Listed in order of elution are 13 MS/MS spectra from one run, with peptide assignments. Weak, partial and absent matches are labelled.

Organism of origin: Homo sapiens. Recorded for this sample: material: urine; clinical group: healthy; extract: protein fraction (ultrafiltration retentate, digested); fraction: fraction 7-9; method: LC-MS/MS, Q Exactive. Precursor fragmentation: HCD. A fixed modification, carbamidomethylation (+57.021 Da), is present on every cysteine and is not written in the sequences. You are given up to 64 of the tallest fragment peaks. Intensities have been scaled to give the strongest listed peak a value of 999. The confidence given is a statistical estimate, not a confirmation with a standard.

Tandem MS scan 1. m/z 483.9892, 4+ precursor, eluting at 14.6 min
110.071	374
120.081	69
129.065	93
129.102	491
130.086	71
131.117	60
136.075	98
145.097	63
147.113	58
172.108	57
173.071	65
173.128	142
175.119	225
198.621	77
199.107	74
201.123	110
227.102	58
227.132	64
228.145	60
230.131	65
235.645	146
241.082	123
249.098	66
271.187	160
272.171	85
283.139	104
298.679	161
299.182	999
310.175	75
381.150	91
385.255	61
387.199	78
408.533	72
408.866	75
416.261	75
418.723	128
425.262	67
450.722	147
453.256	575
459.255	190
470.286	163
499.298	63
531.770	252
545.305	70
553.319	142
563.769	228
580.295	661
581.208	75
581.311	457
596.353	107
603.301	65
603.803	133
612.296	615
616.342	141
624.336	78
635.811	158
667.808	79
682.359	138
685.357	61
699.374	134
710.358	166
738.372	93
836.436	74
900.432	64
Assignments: y1 175.119 | y3 416.261 | y4 545.305 | y5 616.342 | y7 900.432 | y7^2 450.722 | y9^2 563.769 | y10^2 612.296 | y10^3 408.533 | b2 228.145 | b3 299.182 | b4^2 198.621 | b5 453.256 | b5^2 227.132 | b6 581.311 | b7 710.358 | y6-64 699.374 | y7-64 836.436 | y7-64^2 418.723 | y9-64^2 531.770 | y10-64^2 580.295 | y11-18^2 667.808 | a3 271.187 | a5 425.262 | a6 553.319 | a7 682.359 | internal-EP-28 199.107 | internal-EP 227.102 | internal-PGQ 283.139 | immonium H 110.071 | y10^3 13C 408.866
Best candidate: RAAPGQEPPEHM(ox)AELQR, 99%
Elemental formula: C80H129N27O27S; Cleavages seen: 12 of 16

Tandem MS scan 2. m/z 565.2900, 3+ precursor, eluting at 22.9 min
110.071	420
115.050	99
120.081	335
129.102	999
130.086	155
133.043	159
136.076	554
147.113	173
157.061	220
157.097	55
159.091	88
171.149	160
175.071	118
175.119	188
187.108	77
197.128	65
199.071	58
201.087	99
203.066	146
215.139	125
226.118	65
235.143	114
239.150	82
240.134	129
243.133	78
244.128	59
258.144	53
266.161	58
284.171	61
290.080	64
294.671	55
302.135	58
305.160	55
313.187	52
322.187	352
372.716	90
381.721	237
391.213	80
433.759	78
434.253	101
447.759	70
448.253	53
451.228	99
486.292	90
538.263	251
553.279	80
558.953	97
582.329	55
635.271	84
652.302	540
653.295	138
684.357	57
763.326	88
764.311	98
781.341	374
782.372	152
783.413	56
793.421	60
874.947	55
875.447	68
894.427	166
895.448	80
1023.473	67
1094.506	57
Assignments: y1 175.119 | y2 322.187 | y3 451.228 | y3^2 226.118 | y4 538.263 | y5 652.302 | y6 781.341 | y7 894.427 | y8 1023.473 | y9 1094.506 | y2-17 305.160 | y5-17 635.271 | y6-18 763.326 | y6-17 764.311 | b2-18 239.150 | b2-17 240.134 | b2-18^2 120.081 | b5-17 582.329 | b7-18^2 391.213 | b8-18^2 447.759 | parent-18^3 558.953
Best candidate: QKDKVAELENSEFR at M+1, 90%
Elemental formula: C72H117N21O26; Cleavages seen: 9 of 13

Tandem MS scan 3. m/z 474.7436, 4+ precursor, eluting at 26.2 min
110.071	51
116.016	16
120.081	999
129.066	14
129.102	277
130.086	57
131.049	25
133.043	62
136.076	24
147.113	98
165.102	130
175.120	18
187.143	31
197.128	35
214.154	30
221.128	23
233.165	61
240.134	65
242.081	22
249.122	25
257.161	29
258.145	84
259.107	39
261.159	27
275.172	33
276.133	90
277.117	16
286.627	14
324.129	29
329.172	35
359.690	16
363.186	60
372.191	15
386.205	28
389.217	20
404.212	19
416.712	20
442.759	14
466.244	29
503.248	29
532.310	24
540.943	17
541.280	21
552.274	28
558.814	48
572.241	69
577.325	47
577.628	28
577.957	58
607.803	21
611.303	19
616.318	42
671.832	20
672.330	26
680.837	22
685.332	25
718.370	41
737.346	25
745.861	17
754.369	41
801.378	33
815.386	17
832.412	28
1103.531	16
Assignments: y1 147.113 | y2 275.172 | y3 404.212 | y4 532.310 | y6 718.370 | y6^2 359.690 | y7 832.412 | y7^2 416.712 | y8^2 466.244 | y10 1103.531 | y10^2 552.274 | y11^2 616.318 | y12^2 680.837 | y13^2 754.369 | y13^3 503.248 | y14^3 540.943 | b2 276.133 | b3 389.217 | y1-18 129.102 | y1-17 130.086 | y2-18 257.161 | y2-17 258.145 | y3-18 386.205 | y7-17 815.386 | y11-17^2 607.803 | y12-18^2 671.832 | y12-17^2 672.330 | y13-17^2 745.861 | b2-17 259.107 | b3-17 372.191 | internal-LF-28 233.165 | internal-FE-28 249.122 | internal-LF 261.159 | internal-FE 277.117 | immonium F 120.081 | y14^3 13C 541.280
Best candidate: FQLFEKGDVNGEKEQK, 99%
Elemental formula: C84H130N22O28; Cleavages seen: 12 of 15

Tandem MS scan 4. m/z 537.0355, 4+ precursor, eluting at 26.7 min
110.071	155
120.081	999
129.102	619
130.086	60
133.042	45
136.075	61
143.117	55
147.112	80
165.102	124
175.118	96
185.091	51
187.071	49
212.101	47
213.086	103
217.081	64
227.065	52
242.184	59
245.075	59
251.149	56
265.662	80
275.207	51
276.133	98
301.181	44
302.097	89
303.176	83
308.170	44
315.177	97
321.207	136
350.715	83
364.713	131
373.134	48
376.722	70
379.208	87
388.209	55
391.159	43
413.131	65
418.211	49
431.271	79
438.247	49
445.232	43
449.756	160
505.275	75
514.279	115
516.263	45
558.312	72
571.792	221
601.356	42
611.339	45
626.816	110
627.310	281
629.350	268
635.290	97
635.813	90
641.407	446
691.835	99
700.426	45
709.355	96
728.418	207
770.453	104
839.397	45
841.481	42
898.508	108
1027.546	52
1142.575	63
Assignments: y1 175.118 | y2 303.176 | y3 431.271 | y5 641.407 | y5^2 321.207 | y6 770.453 | y7 841.481 | y8 898.508 | y8^2 449.756 | y9 1027.546 | y9^2 514.279 | y10 1142.575 | y10^2 571.792 | y12^2 709.355 | b2 251.149 | b3 388.209 | b4 445.232 | b5 558.312 | b6 629.350 | b6^2 315.177 | b7 728.418 | b7^2 364.713 | b8^2 438.247 | y6-18^2 376.722 | y9-18^2 505.275 | y11-18^2 626.816 | y11-17^2 627.310 | b6-18 611.339 | a6 601.356 | a7 700.426 | internal-EG 187.071 | internal-DE-28 217.081 | internal-DE-18 227.065 | internal-LK 242.184 | internal-DE 245.075 | internal-FQ 276.133 | internal-DEG 302.097 | internal-HGL 308.170 | internal-QDE 373.134 | internal-HGLA 379.208 | internal-FQD 391.159 | immonium H 110.071 | immonium F 120.081
Best candidate: LHHGLAVFQDEGAEPLKQR, 99%
Elemental formula: C95H149N29O28; Cleavages seen: 16 of 18

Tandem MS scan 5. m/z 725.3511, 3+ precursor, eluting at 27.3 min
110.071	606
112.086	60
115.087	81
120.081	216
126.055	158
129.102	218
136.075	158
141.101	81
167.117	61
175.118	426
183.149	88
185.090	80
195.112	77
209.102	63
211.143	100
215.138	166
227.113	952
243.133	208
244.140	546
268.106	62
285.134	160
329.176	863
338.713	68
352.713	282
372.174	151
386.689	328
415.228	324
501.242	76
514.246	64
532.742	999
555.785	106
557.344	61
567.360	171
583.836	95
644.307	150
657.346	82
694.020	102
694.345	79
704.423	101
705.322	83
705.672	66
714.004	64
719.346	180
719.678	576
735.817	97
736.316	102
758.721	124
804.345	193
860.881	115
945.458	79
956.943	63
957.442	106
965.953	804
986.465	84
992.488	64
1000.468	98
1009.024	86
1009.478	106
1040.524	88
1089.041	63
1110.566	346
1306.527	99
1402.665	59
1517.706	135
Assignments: y1 175.118 | y3 501.242 | y4 657.346 | y4^2 329.176 | y5^2 386.689 | y7^2 532.742 | y11^2 735.817 | y12^2 804.345 | y13^2 860.881 | y15^2 965.953 | y15^3 644.307 | b2 244.140 | b5 567.360 | b6 704.423 | b6^2 352.713 | b10 1110.566 | b10^2 555.785 | b12 1402.665 | b13 1517.706 | b16^2 1000.468 | y10-17 1306.527 | y15-18^2 956.943 | y15-17^2 957.442 | b2-17 227.113 | parent-18^3 719.346 | parent-17^3 719.678 | internal-PI-28 183.149 | internal-PI 211.143 | internal-HF 285.134 | immonium H 110.071 | immonium R-17 112.086 | immonium F 120.081 | immonium Y 136.075 | y11^2 13C 736.316
Best candidate: SRPIIHFGSDYEDRYYR, 99%
Elemental formula: C98H140N28O29; Cleavages seen: 9 of 16

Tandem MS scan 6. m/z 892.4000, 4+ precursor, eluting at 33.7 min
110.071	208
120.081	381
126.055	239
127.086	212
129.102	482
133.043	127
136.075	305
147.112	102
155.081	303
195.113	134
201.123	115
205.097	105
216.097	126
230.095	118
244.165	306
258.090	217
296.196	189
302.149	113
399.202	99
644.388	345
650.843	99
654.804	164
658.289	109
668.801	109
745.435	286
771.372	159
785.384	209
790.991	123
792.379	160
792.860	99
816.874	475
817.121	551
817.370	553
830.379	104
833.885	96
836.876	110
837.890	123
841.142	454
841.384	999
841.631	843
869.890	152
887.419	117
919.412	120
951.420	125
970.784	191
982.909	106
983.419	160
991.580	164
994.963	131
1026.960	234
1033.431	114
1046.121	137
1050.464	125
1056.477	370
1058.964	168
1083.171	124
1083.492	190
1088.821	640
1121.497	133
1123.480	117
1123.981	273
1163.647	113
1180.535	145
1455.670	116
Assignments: y1 147.112 | y5 644.388 | y6 745.435 | y8 991.580 | y11^2 650.843 | y27^4 817.121 | y28^3 1121.497 | y28^4 841.384 | b2 205.097 | b3 302.149 | b4 399.202 | y1-18 129.102 | immonium H 110.071 | immonium F 120.081 | immonium C(cam) 133.043 | immonium Y 136.075 | y27^4 13C 817.370 | y28^4 13C 841.631
Best candidate: FGPPPCPDYEFRENCGLN(deam)DHGDFVTPPFRK, 35% / FGPPPCPDYEFREN(deam)CGLNDHGDFVTPPFRK, 30% / FGPPPCPDYEFRENCGLNDHGDFVTPPFRK at M+1, 20%

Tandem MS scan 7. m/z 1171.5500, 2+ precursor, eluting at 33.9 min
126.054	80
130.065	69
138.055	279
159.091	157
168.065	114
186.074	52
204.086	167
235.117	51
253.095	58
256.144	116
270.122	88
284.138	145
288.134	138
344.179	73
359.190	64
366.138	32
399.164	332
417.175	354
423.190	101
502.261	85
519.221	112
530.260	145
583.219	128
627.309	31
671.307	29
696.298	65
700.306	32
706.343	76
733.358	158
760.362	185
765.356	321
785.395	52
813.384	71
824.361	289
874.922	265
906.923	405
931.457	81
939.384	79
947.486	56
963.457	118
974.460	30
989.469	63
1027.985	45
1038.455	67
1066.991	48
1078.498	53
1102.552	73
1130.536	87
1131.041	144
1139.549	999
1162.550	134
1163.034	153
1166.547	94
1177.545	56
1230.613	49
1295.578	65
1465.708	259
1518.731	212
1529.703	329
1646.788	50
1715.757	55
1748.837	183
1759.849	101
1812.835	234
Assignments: y3 423.190 | y4 583.219 | y5 696.298 | y7 824.361 | y8 939.384 | y9 1038.455 | y10 1166.547 | y11 1295.578 | y13 1529.703 | y13^2 765.356 | y14 1715.757 | y15 1812.835 | y15^2 906.923 | y16^2 963.457 | y17^2 1027.985 | y18^2 1078.498 | b2 288.134 | b3 417.175 | b4 530.260 | b5 627.309 | b6 813.384 | b12 1518.731 | b14 1646.788 | b15 1759.849 | y3-64 359.190 | y4-64 519.221 | y7-64 760.362 | y9-64 974.460 | y10-64 1102.552 | y13-64 1465.708 | y13-64^2 733.358 | y15-64 1748.837 | y15-64^2 874.922 | y16-64^2 931.457 | b2-18 270.122 | b3-18 399.164 | a4 502.261 | a6 785.395 | parent-64^2 1139.549 | parent-18^2 1162.550 | parent-17^2 1163.034 | internal-PH 235.117 | internal-PW-28 256.144 | internal-PW 284.138 | internal-TEL 344.179 | immonium W 159.091
Best candidate: WTELPWPHEKVDGALCM(ox)EK, 99%
Elemental formula: C105H156N26O31S2; Cleavages seen: 14 of 18

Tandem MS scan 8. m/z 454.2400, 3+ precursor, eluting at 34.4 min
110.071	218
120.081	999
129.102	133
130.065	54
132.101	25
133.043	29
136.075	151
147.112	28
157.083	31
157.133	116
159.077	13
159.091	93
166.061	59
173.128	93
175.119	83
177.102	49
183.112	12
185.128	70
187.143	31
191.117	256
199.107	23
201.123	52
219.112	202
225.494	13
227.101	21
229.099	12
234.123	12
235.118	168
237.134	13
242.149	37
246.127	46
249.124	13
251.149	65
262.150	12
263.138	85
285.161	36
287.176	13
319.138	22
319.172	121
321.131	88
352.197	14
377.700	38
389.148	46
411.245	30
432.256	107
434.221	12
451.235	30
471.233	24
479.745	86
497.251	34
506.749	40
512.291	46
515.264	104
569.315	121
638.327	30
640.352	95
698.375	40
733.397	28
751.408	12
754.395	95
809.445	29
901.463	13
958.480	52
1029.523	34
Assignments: y1 175.119 | y2 262.150 | y3 319.172 | y4 432.256 | y5 569.315 | y5^2 285.161 | y6 640.352 | y7 754.395 | y7^2 377.700 | y8 901.463 | y8^2 451.235 | y9 958.480 | y9^2 479.745 | y10 1029.523 | y10^2 515.264 | b2 219.112 | y9-17^2 471.233 | y10-17^2 506.749 | a2 191.117 | internal-AL-28 157.133 | internal-AL 185.128 | internal-LAG 242.149 | internal-HL 251.149 | internal-GFN 319.138 | immonium H 110.071 | immonium F 120.081
Best candidate: FALAGFNAHLGSR, 90%
Elemental formula: C62H93N19O16; Cleavages seen: 11 of 12

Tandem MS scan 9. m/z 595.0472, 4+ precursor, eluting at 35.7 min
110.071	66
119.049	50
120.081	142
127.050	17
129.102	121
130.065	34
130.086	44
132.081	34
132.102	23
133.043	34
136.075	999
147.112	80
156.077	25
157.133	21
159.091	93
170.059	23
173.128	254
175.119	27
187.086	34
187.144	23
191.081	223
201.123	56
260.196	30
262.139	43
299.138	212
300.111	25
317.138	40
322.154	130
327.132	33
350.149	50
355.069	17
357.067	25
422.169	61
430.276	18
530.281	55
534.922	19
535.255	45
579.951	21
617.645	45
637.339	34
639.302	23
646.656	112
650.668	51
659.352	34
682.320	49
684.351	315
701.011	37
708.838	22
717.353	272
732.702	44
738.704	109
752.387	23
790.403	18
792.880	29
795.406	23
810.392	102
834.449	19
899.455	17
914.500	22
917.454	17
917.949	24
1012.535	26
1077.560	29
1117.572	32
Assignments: y1 132.102 | y4 430.276 | y8 834.449 | y12^2 659.352 | y14^3 530.281 | y16^3 617.645 | y17^3 650.668 | y18^3 684.351 | y19^3 738.704 | b2 327.132 | y16-17^2 917.454 | a2 299.138 | internal-TV-28 173.128 | internal-TV 201.123 | immonium F 120.081 | immonium Y 136.075 | y16-17^2 13C 917.949
Best candidate: YYTVFDRDNNRVGFAEAARL, 90%
Elemental formula: C106H157N31O32; Cleavages seen: 9 of 19

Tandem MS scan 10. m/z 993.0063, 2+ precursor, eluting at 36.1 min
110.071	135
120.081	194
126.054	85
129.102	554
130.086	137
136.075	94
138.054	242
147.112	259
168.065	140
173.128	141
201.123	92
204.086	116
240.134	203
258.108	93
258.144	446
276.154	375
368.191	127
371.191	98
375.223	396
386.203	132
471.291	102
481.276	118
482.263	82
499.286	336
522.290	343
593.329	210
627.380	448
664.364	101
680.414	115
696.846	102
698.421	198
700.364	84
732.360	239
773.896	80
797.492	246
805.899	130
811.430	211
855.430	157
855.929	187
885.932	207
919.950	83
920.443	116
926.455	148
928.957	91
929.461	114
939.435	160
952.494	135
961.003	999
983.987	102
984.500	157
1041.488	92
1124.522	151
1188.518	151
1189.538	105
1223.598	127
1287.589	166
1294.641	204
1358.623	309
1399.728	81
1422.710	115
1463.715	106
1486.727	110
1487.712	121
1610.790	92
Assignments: y1 147.112 | y2 276.154 | y3 375.223 | y4 522.290 | y5 593.329 | y6 664.364 | y7 811.430 | y8 926.455 | y9 1041.488 | y10 1188.518 | y11 1287.589 | y12 1358.623 | y13 1486.727 | y16^2 928.957 | b2 258.144 | b3 386.203 | b4 499.286 | b5 627.380 | b6 698.421 | b7 797.492 | b12^2 696.846 | b13 1463.715 | b13^2 732.360 | b14 1610.790 | b14^2 805.899 | b15^2 855.430 | b16^2 919.950 | y1-18 129.102 | y1-17 130.086 | y10-64 1124.522 | y11-64 1223.598 | y15-17^2 855.929 | y16-17^2 920.443 | b2-18 240.134 | b3-18 368.191 | b4-18 481.276 | b4-17 482.263 | b6-18 680.414 | a4 471.291 | parent-64^2 961.003 | parent-18^2 983.987 | parent-17^2 984.500 | internal-EQ 258.108 | internal-EQL 371.191 | immonium F 120.081 | y16^2 13C 929.461
Best candidate: KEQLKAVM(ox)DDFAAFVEK, 99%
Elemental formula: C89H141N21O28S; Cleavages seen: 16 of 16

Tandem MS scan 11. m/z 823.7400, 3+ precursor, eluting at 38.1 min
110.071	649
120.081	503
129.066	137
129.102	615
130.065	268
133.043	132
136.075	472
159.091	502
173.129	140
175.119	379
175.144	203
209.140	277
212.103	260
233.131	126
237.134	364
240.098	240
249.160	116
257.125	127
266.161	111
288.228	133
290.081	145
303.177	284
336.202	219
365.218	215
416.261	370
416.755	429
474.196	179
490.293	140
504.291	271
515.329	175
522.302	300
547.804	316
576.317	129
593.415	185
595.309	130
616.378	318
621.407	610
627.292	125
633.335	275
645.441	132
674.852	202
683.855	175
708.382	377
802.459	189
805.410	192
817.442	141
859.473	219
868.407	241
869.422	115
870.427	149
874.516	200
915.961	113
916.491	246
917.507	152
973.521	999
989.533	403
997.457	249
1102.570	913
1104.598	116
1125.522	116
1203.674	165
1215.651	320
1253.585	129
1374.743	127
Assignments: y1 175.119 | y2 303.177 | y3 416.261 | y4 515.329 | y5 616.378 | y6 802.459 | y7 859.473 | y8 916.491 | y9 973.521 | y10 1102.570 | y11 1215.651 | b2 237.134 | b3 336.202 | b5 522.302 | b6 708.382 | b7 868.407 | b8 997.457 | b9 1125.522 | b10 1253.585 | b10^2 627.292 | b5-18 504.291 | a2 209.140 | internal-QQ 257.125 | internal-CE 290.081 | immonium H 110.071 | immonium C(cam) 133.043 | immonium W 159.091
Best candidate: HVVSVWCEQQLEGGGWTVIQR at M+1, 90%
Elemental formula: C109H166N32O32S; Cleavages seen: 18 of 20

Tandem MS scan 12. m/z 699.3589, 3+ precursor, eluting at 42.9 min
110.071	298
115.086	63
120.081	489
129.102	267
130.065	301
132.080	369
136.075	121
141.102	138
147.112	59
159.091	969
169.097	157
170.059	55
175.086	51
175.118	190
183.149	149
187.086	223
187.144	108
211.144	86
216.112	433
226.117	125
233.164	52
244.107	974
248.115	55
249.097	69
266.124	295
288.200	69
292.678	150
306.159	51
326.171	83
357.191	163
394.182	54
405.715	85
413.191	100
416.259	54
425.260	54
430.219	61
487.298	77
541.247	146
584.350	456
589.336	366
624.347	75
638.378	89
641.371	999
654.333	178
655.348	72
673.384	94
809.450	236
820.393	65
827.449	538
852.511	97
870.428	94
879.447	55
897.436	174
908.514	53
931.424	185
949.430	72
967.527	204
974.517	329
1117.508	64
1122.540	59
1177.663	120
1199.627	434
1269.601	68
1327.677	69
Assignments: y1 175.118 | y2 288.200 | y3 416.259 | y4 487.298 | y5 584.350 | y5^2 292.678 | y6 641.371 | y7 827.449 | y8 974.517 | y10 1199.627 | y11 1327.677 | b2 244.107 | b3 357.191 | b7 897.436 | b9 1122.540 | b10 1269.601 | y6-17 624.347 | y7-17^2 405.715 | a2 216.112 | internal-PA-28 141.102 | internal-PA 169.097 | internal-QP 226.117 | internal-QH 266.124 | internal-QHQ 394.182 | internal-FQH 413.191 | internal-FQHQ 541.247 | immonium H 110.071 | immonium F 120.081 | immonium W 159.091
Best candidate: GWLFQHQPQFWGPAQIR, 99%
Elemental formula: C101H138N28O22; Cleavages seen: 12 of 16

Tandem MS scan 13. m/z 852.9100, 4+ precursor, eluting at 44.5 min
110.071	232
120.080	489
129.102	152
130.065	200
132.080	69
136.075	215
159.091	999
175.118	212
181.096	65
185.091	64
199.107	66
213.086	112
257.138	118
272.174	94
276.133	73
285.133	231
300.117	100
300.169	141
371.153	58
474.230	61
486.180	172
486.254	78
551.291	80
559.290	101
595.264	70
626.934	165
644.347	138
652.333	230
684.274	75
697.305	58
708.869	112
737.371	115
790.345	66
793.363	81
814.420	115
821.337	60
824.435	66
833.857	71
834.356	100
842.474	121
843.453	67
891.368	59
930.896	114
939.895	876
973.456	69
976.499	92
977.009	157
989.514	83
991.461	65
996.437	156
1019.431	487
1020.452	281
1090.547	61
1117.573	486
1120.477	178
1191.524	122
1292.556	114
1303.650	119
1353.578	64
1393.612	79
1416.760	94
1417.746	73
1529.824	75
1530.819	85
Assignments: y1 175.118 | y5 684.274 | y6 821.337 | y8 1019.431 | y9 1120.477 | y10 1191.524 | y11 1292.556 | y12 1393.612 | y12^2 697.305 | y14^2 790.345 | y15^2 833.857 | y16^2 891.368 | y17^2 939.895 | y17^3 626.934 | y18^2 996.437 | b5 644.347 | b8 989.514 | b9 1117.573 | b9^2 559.290 | b10 1303.650 | b10^2 652.333 | b11^2 708.869 | b12 1529.824 | y17-18^2 930.896 | b7-18 824.435 | b8-18^2 486.254 | internal-PT-18 181.096 | internal-SP 185.091 | internal-PT 199.107 | internal-PD 213.086 | internal-LW-28 272.174 | internal-FQ 276.133 | internal-PDS 300.117 | internal-LW 300.169 | internal-PDSA 371.153 | internal-PTFQ 474.230 | internal-PDSAD 486.180 | immonium H 110.071 | immonium F 120.080 | immonium Y 136.075 | immonium W 159.091 | y15^2 13C 834.356 | b12 13C 1530.819
Best candidate: RLWTSPTFQWLIPDSADTTATPTHCAYDR at M+1, 90%
Elemental formula: C152H223N41O47S; Cleavages seen: 17 of 28